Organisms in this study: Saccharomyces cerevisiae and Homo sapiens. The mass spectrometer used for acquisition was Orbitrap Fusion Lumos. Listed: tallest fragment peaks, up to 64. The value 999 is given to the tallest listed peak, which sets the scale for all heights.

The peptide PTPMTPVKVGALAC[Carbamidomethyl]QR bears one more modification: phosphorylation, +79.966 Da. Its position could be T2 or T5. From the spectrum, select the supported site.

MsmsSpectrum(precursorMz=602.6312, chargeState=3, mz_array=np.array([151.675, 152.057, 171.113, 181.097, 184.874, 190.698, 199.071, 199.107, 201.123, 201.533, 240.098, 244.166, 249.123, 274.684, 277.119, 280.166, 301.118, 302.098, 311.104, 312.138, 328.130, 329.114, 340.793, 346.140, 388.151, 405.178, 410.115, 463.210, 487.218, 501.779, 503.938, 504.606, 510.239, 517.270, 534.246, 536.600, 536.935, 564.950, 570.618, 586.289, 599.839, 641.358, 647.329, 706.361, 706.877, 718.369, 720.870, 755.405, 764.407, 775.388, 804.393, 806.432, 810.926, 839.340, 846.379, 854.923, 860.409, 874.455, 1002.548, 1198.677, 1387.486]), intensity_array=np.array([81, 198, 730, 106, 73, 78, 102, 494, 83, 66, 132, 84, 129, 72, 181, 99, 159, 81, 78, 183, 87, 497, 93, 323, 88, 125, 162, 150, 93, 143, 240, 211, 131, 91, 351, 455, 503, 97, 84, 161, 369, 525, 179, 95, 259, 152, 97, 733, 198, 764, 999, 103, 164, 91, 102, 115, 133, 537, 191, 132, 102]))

The location is T5: PTPMT[Phospho]PVKVGALAC[Carbamidomethyl]QR. It is T5, and not T2, that fits b2 at 199.107 and y14^2 at 804.393.

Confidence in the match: confident, 99%
Annotation: y14^2 at 804.393 | y7 at 775.388 | y14-H3PO4^2 at 755.405 | a2 at 171.113 | y8 at 874.455 | y12-H3PO4^2 at 641.358 | y14^3+i at 536.935 | b2 at 199.107 | y14^3 at 536.600 | y11^2 at 599.839 | y4 at 534.246 | y13-H3PO4^2 at 706.877 | y9 at 1002.548 | y5 at 647.329 | int(PMT[Phospho]) at 410.115 | y6 at 718.369 | y3 at 463.210 | y9^2 at 501.779 | y11 at 1198.677 | b5-H3PO4 at 510.239 | y15^2 at 854.923 | b2-H2O at 181.097 | b7-H3PO4 at 706.361